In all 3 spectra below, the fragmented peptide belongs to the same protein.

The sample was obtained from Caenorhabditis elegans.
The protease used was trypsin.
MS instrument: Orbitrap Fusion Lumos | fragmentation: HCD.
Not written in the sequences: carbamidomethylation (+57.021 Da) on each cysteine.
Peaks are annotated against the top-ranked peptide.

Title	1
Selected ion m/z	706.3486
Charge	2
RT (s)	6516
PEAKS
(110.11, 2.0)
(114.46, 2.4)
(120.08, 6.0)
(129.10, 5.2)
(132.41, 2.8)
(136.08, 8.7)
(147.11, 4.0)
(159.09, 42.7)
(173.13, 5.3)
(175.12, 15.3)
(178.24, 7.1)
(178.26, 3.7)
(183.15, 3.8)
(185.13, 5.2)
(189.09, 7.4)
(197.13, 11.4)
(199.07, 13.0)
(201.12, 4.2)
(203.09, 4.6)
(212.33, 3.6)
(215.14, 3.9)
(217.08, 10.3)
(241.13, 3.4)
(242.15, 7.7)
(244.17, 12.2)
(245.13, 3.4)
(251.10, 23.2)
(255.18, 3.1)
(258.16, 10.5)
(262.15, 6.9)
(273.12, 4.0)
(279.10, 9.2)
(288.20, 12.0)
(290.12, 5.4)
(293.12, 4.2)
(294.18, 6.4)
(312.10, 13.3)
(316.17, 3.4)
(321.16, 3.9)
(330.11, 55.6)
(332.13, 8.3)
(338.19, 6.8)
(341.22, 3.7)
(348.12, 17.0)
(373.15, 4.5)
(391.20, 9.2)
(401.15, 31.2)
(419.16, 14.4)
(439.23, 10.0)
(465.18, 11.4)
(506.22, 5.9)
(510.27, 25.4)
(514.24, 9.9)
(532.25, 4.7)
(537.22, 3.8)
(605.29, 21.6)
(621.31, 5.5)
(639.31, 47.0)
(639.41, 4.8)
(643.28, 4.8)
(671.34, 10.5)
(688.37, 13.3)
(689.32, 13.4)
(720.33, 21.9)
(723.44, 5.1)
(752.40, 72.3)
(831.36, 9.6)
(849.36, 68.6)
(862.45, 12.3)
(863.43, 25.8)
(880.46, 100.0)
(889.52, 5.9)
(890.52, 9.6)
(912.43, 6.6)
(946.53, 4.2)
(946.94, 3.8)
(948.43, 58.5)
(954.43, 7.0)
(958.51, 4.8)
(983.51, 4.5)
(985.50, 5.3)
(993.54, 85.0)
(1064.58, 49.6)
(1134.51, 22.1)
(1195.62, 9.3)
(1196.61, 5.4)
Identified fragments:
880.46  y7
993.54  y8
752.40  y6
330.11  b3-H2O
1064.58  y9
639.31  y5
401.15  b4-H2O
863.43  y7-NH3
510.27  y4
348.12  b3
175.12  y1
419.16  b4
199.07  b2-H2O
862.45  y7-H2O
217.08  b2
439.23  y3
514.24  b5-H2O
1195.62  y10
136.08  imm(Y)
242.15  LQ internal
189.09  a2
338.19  y2
621.31  y5-H2O
290.12  SMA internal
185.13  AL internal
643.28  b6-NH3
532.25  b5
203.09  MA internal
321.16  y2-NH3
316.17  MAL internal
First choice: ESMALQLEATYR
Reliability: secure, 99%
Alternative assignments: -

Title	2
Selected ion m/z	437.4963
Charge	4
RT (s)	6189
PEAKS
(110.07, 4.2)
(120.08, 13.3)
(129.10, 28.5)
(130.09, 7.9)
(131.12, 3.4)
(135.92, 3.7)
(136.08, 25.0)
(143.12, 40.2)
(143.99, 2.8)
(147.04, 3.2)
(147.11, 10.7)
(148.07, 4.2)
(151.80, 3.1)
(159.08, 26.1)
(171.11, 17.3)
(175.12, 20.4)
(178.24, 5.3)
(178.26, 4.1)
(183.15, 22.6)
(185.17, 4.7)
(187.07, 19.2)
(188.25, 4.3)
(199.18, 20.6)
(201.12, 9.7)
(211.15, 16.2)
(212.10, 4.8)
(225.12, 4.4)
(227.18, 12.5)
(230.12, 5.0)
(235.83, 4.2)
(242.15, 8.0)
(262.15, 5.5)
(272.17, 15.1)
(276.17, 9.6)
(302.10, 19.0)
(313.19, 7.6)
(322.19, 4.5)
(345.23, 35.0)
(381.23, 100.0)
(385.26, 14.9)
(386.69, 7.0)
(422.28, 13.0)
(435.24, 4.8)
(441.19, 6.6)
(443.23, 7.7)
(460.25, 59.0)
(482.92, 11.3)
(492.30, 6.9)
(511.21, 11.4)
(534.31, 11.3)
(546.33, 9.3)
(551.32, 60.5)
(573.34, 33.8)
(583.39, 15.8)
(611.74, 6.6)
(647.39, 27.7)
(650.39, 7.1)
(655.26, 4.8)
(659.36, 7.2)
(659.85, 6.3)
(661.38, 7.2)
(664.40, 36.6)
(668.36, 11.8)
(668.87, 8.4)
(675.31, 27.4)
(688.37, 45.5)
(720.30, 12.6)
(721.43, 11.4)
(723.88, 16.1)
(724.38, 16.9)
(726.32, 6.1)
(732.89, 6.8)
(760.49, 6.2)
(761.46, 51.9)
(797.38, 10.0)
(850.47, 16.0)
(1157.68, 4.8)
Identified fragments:
551.32  y4
143.12  a2
129.10  y1-H2O
171.11  b2
724.38  y12-NH3++ iso1
723.88  y12-NH3++
850.47  y7
120.08  imm(F)
422.28  y3
668.36  y11++
721.43  y6
147.11  y1
546.33  y9++
130.09  y1-NH3
659.36  y11-H2O++
650.39  y5
659.85  y11-NH3++
First choice: GLIQEDLKEAVEFKK
Reliability: secure, 99%
Alternative assignments: -

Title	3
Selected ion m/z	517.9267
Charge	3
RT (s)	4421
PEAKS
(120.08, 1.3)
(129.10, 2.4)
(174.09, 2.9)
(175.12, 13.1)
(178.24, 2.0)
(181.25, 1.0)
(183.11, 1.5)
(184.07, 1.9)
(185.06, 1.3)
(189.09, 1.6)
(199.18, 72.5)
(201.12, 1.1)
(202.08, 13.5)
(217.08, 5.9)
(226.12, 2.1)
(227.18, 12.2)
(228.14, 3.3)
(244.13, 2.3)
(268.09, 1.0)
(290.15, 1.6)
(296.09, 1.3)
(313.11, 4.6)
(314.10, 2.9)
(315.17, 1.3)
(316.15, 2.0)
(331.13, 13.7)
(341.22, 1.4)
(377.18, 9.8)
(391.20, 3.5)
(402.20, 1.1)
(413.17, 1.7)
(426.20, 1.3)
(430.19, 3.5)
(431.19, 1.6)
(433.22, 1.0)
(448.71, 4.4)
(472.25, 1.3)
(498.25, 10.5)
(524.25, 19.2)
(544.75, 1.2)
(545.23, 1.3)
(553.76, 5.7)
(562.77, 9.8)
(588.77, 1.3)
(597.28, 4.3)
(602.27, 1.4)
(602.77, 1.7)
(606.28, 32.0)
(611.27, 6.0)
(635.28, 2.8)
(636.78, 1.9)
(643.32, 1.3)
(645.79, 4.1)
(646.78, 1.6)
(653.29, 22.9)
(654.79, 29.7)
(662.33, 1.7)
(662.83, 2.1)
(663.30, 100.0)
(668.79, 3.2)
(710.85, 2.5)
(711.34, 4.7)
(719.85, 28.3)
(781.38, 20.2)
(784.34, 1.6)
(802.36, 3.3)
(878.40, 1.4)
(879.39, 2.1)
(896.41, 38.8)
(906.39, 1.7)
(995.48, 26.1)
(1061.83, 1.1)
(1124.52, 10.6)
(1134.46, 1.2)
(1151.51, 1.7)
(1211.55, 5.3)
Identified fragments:
663.30  y11++
199.18  a2
896.41  y7
606.28  y10++
654.79  y11-NH3++
719.85  y12++
995.48  y8
653.29  y5
781.38  y6
524.25  y4
331.13  NSE internal
202.08  NS internal
175.12  y1
227.18  b2
1124.52  y9
498.25  y8++
562.77  y9++
377.18  y3
217.08  SE internal
553.76  y9-H2O++
1211.55  y10
711.34  y12-NH3++
313.11  NSE-H2O internal
448.71  y7++
597.28  y10-H2O++
391.20  y6++
430.19  NSEV internal
228.14  IN internal
174.09  NS-CO internal
635.28  y5-H2O
710.85  y12-H2O++
244.13  DK internal
879.39  y7-NH3
316.15  SEV internal
184.07  NS-H2O internal
189.09  SE-CO internal
290.15  y2
341.22  b3
878.40  y7-H2O
315.17  INS internal
120.08  imm(F)
First choice: LINSEVDKEFSDR
Reliability: secure, 99%
Alternative assignments: -

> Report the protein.
ATP synthase F(0) complex subunit B2, mitochondrial (asb-2, Q19126).

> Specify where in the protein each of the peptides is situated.
GLIQEDLKEAVEFKK (190-204), ESMALQLEATYR (226-237), LINSEVDKEFSDR (272-284).

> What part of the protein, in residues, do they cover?
Of 305 residues, they cover 40 (13%).